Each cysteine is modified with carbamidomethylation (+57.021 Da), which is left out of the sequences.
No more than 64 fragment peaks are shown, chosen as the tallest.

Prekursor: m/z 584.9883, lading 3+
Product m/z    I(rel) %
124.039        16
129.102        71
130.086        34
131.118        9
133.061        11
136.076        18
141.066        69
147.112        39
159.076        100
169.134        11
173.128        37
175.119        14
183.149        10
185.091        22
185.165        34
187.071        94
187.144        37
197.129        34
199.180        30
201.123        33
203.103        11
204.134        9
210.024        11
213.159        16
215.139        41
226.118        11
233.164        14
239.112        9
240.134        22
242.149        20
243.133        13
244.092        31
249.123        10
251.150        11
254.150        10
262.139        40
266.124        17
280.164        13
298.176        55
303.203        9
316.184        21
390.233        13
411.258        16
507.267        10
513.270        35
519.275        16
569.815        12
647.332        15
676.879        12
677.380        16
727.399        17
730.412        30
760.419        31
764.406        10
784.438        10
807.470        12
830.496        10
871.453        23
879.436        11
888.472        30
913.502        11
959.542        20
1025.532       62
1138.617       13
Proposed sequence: GELTTLIHQLQEKDK
Assignment confidence: 0.99
Precursor mass error: +0.7 ppm | Share of listed intensity explained: 49% | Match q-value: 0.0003 | Protein match: Kinectin (KTN1, Q86UP2) | Residues the ladder does not order: G1-E2, T5-L6
Peak assignments: 129.10 y1-H2O, 130.09 y1-NH3, 147.11 y1, 159.08 a2, 187.07 b2, 262.14 y2, 298.18 int LTT-H2O, 316.18 int LTT, 390.23 y3, 507.27 int HQLQ, 513.27 y8++, 519.28 y4, 569.82 y9++, 647.33 y5, 676.88 y11++, 677.38 y11++ M+1, 727.40 y12++, 760.42 y6, 871.45 y7-NH3, 888.47 y7, 1025.53 y8, 1138.62 y9

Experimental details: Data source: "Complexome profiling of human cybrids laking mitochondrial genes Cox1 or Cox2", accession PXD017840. The sample material stems from Homo sapiens. Experimental condition: run type: fraction series; strain: 143B osteosarcoma-derived cybrid; genotype: lacking mitochondrial MT-CO1 (Cox1); extract: blue-native gel slice, in-gel tryptic digest; fraction: 37. Proteins were digested with trypsin. Acquired on Q Exactive with HCD.